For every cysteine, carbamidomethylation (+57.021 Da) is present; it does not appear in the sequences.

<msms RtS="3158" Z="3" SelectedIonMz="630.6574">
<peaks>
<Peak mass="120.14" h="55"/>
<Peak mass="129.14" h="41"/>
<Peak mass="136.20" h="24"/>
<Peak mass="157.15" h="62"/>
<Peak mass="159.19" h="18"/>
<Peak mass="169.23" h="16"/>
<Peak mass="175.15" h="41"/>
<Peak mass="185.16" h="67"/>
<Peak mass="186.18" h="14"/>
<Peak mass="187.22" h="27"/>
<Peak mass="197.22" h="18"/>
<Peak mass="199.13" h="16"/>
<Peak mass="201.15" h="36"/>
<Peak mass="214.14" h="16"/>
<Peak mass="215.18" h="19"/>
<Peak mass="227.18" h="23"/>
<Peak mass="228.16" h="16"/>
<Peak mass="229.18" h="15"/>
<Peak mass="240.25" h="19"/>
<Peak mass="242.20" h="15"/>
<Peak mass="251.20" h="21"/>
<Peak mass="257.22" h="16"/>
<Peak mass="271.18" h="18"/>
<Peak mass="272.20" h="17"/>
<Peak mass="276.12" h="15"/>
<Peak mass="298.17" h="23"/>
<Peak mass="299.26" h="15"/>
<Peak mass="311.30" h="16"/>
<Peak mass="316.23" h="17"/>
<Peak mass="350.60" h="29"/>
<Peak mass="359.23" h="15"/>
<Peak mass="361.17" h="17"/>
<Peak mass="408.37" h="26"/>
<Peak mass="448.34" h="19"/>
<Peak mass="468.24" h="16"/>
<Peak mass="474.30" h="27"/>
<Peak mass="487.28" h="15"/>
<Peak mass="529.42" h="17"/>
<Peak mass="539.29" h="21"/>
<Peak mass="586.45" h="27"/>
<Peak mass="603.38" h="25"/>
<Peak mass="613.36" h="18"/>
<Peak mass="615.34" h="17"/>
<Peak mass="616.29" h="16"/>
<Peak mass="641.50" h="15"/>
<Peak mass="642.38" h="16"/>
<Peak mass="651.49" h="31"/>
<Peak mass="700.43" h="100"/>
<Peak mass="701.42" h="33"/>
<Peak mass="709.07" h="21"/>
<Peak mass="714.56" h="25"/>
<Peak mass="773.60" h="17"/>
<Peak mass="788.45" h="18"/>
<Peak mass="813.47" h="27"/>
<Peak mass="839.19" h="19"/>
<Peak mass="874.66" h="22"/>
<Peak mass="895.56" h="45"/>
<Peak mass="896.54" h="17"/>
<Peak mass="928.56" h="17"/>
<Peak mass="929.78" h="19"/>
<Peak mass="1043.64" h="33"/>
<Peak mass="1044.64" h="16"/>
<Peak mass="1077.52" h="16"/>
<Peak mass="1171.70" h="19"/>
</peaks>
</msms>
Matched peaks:
700.43 y5
185.16 b2
157.15 a2 or y1-18
120.14 imm F
175.15 y1
1043.64 y8
701.42 y5 iso1
813.47 y6
586.45 y9^2
474.30 y3
603.38 y4
714.56 y12^2
298.17 b3-18
539.29 b10^2
709.07 b13^2
1171.70 y9
159.19 imm W
928.56 y7
316.23 b3
361.17 y2
1044.64 y8 iso1
1077.52 b10
641.50 y10-18^2
Leading candidate: LAMFGAQKDDLPEIWR
Certainty: 99%
Theoretical neutral mass: 1888.9506 Da; Error: -0.1 ppm; Share of listed intensity explained: 47%; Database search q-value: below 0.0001; Protein: Nitrite reductase (NADH) large subunit (nirB, P08201); Residues: 603-618; Taxon: Escherichia coli; Observed mass: 1888.950 Da

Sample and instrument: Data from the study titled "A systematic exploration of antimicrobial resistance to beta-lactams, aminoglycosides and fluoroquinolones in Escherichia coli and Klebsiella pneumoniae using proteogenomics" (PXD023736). Sample from Escherichia coli. Conditions of this sample: material: cell pellet; medium: Mueller-Hinton II broth; time: overnight culture. Digestion enzyme: trypsin. The instrument in this experiment was Orbitrap Fusion Lumos; ions were fragmented by HCD. Fragment tolerance: 0.5 m/z.